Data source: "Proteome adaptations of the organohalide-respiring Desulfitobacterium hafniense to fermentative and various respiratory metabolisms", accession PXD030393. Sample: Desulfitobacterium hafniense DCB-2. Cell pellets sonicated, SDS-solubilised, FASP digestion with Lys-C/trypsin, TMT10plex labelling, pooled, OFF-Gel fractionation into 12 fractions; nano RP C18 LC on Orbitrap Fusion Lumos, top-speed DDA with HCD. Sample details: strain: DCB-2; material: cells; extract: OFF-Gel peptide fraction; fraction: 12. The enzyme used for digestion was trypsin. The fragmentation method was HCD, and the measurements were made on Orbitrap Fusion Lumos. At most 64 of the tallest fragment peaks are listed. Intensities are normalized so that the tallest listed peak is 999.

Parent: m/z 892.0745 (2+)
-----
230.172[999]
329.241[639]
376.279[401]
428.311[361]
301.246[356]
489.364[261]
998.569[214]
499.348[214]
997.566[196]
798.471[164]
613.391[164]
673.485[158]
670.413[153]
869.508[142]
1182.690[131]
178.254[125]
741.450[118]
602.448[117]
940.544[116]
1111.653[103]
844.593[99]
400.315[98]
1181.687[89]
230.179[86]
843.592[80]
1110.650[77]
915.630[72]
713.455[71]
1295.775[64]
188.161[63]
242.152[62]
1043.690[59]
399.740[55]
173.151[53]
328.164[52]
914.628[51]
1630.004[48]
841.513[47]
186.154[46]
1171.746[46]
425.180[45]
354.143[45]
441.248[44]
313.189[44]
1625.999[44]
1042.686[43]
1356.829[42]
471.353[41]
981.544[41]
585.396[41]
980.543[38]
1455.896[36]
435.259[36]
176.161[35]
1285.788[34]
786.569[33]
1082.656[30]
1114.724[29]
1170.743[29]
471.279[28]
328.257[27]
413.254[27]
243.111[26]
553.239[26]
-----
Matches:
* (+229.16)-VVANGAGAAGIAIIK(+229.16), near certain
Modifications: a TMT 6/10/11-plex tag on the N-terminus and a TMT 6/10/11-plex tag on K15; Elemental formula: C75[13C]8H145N19[15N]2O21; Precursor mass error: +11.9 ppm; Matched intensity: 80%; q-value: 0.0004; Source protein: Malate dehydrogenase (Oxaloacetate-decarboxylating) (NADP(+)) (Dhaf_3085, B8G047); Position in protein: 193-207; Neutral mass: 1782.134 Da; Residues whose order the peaks leave open: none
Fragment annotation:
-----
230.172[999] "cleaved tag"
329.241[639] "b_1"
376.279[401] "y_1"
428.311[361] "b_2"
301.246[356] "a_1"
489.364[261] "y_2"
998.569[214] "b_10 isotope"
499.348[214] "b_3"
997.566[196] "b_10"
798.471[164] "b_7"
613.391[164] "b_4"
673.485[158] "y_4"
670.413[153] "b_5"
869.508[142] "b_8"
1182.690[131] "?"
178.254[125] "?"
741.450[118] "b_6"
602.448[117] "y_3"
940.544[116] "b_9"
1111.653[103] "b_11 isotope"
844.593[99] "?"
400.315[98] "a_2"
1181.687[89] "b_12"
230.179[86] "?"
843.592[80] "y_6"
1110.650[77] "b_11"
915.630[72] "?"
713.455[71] "a_6"
1295.775[64] "?"
188.161[63] "?"
242.152[62] "int. AGI"
1043.690[59] "?"
399.740[55] "?"
173.151[53] "?"
328.164[52] "?"
914.628[51] "y_7"
1630.004[48] "?"
841.513[47] "a_8"
186.154[46] "?"
1171.746[46] "?"
425.180[45] "?"
354.143[45] "?"
441.248[44] "?"
313.189[44] "int. AAGI"
1625.999[44] "?"
1042.686[43] "y_9"
1356.829[42] "?"
471.353[41] "a_3"
981.544[41] "b_10-NH3 isotope"
585.396[41] "a_4"
980.543[38] "b_10-NH3"
1455.896[36] "?"
435.259[36] "?"
176.161[35] "?"
1285.788[34] "?"
786.569[33] "y_5"
1082.656[30] "a_11"
1114.724[29] "?"
1170.743[29] "y_11"
471.279[28] "?"
328.257[27] "?"
413.254[27] "?"
243.111[26] "int. ANG"
553.239[26] "?"
-----